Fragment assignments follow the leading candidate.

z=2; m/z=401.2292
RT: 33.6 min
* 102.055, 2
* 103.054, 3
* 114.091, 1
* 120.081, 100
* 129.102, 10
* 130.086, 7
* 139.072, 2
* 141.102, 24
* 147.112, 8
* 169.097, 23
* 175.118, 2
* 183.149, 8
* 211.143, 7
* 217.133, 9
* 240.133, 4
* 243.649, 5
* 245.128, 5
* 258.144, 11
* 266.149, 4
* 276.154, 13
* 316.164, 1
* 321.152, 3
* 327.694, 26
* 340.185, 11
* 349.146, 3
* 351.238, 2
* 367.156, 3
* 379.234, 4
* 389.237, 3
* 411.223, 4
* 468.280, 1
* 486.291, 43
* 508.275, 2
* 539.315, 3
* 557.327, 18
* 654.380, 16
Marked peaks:
y1	147.11
y2	276.15
y3	389.24
y4	486.29
y4++	243.65
y5	557.33
y6	654.38
y6++	327.69
b2	245.13
b3	316.16
y1-H2O	129.10
y1-NH3	130.09
y2-H2O	258.14
y4-H2O	468.28
y5-H2O	539.32
a2	217.13
internal PA-CO	141.10
internal PA	169.10
internal PI-CO	183.15
internal PI	211.14
internal PAP	266.15
internal PIE	340.19
internal PAPI	379.23
internal APIE	411.22
internal PAPIE	508.28
Imm-E	102.06
Imm-F	120.08
What it could be:
- FPAPIEK (99%)
Formula: C39H60N8O10 | Matched intensity: 94% | Observed mass: 800.444 Da | Residues the ladder does not order: none

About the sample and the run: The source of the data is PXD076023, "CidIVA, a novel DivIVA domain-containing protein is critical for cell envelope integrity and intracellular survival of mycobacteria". The study examines the function of DivIVA-domain proteins of Mycobacterium smegmatis, here the interaction partners of Msm5083 in lipid biogenesis. Anti-FLAG immunoprecipitates from a strain expressing 3XFLAG-tagged Msm5083 and from a control strain carrying the empty 3XFLAG vector, both grown 12 h, were compared in four biological replicates each. Sample conditions: organism: Mycobacterium smegmatis; material: cell lysate immunoprecipitate; treatment: anti-FLAG pull-down; time: 12 h growth. The protein sample was treated with trypsin for digestion. Fragment spectra were generated by HCD and measured on orbitrap.